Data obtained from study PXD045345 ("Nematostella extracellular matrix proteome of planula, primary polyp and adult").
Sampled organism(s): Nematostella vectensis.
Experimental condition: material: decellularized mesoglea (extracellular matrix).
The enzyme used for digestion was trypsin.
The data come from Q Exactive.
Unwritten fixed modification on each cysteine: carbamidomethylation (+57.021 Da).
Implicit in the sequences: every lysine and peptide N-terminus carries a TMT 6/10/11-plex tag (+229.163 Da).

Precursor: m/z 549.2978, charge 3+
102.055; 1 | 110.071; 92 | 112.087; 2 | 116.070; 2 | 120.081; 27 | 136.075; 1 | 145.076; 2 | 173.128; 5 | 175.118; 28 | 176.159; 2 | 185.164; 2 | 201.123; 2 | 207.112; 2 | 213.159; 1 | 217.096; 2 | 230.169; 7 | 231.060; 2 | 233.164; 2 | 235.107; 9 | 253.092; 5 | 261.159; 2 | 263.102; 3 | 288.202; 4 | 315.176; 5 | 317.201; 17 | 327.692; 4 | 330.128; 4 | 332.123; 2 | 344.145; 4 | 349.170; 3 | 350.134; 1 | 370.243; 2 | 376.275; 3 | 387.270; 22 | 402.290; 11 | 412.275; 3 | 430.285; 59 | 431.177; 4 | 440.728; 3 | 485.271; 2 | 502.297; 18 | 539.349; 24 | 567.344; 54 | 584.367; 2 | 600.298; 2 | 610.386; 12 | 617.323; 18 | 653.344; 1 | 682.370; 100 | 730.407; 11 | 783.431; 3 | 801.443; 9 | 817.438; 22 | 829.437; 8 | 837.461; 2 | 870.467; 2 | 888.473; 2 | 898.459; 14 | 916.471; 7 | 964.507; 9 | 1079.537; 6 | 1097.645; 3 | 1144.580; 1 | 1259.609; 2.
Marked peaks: 175.118 [y1] | 288.202 [y2] | 387.270 [y3] | 502.297 [y4] | 617.323 [y5] | 730.407 [y6] | 817.438 [y7] | 964.507 [y8] | 1079.537 [y9] | 317.201 [b1] | 430.285 [b2] | 567.344 [b3] | 682.370 [b4] | 829.437 [b5] | 916.471 [b6] | 1144.580 [b8] | 1259.609 [b9] | 370.243 [y3-NH3] | 485.271 [y4-NH3] | 600.298 [y5-NH3] | 412.275 [b2-H2O] | 898.459 [b6-H2O] | 402.290 [a2] | 539.349 [a3] | 801.443 [a5] | 888.473 [a6] | 173.128 [internal-SI-CO] | 185.164 [internal-VL-CO] | 201.123 [internal-SI] | 207.112 [internal-FS-CO] | 213.159 [internal-VL] | 217.096 [internal-FS-H2O] | 231.060 [internal-DD] | 235.107 [internal-FS] | 253.092 [internal-HD] | 263.102 [internal-DF] | 330.128 [internal-DDV] | 332.123 [internal-DFS-H2O] | 344.145 [internal-IDD] | 350.134 [internal-DFS] | 431.177 [internal-SIDD] | 110.071 [imm(H)] | 112.087 [imm(R-NH3)] | 120.081 [imm(F)] | 230.169 [intact tag]
Call: SLHDFSIDDVLR, 99%
Modifications: only the fixed ones
Elemental formula: C70[13C]4H117N18[15N]O23
Calculated monoisotopic mass: 1644.8674 Da
Precursor mass error: +2.5 ppm
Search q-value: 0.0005
Order taken from the database: none